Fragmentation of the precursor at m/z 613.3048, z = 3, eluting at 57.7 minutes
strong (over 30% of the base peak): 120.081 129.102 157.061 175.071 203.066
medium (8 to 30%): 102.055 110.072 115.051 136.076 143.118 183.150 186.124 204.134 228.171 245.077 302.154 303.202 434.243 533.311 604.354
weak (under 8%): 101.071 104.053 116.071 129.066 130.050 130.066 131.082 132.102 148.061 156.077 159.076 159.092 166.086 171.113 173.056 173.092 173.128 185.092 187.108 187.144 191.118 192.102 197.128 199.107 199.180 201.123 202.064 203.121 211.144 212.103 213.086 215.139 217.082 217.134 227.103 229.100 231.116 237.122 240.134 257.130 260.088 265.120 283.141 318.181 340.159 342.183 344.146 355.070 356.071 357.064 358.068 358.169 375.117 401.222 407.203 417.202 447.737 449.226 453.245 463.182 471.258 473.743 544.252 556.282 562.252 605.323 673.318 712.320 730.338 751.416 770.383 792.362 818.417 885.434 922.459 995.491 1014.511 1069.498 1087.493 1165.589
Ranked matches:
1. SDGDGKIGIDEFAVMVKG: 0.99
Modified residues: none; Mass error: -0.1 ppm; Intensity explained: 38%; Backbone bonds with an ion: 12 of 17; Precursor neutral mass: 1836.893 Da; Residues whose order the peaks leave open: S1-D2, G5-I7, D10-E11, K17-G18
Identified fragments: 120.081 (F immonium), 203.066 (b2), 175.071 (a2), 204.134 (y2), 434.243 (y4), 186.124 (y2-H2O), 102.055 (E immonium), 303.202 (y3), 533.311 (y5), 302.154 (internal AVM), 604.354 (y6), 187.108 (y2-NH3), 104.053 (M immonium), 751.416 (y7), 730.338 (b8), 1087.493 (b11), 673.318 (b7), 260.088 (b3), 818.417 (y16 2+), 995.491 (y9), 318.181 (internal FAV), 1165.589 (y11), 401.222 (internal AVMV), 358.169 (internal GDGK), 544.252 (b11 2+), 712.320 (b8-H2O), 463.182 (internal DEFA), 375.117 (b4)

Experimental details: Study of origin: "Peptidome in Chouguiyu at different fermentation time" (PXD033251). Organism: Siniperca chuatsi. The study profiles the peptidome of Chouguiyu, a traditional fermented mandarin fish, after 0, 4 and 8 days of fermentation, with three samples per time point. It aims to identify ACE inhibitory peptides, their precursor proteins, and the microbes whose proteases may form them. The sample: material: fermented fish (Chouguiyu); treatment: spontaneous fermentation; time: 8 days fermentation; extract: peptide extract (0.01 M HCl, ethanol deproteinised). No protease was added before measurement. Mass spectrometer: Q Exactive HF. Fragmentation method: HCD.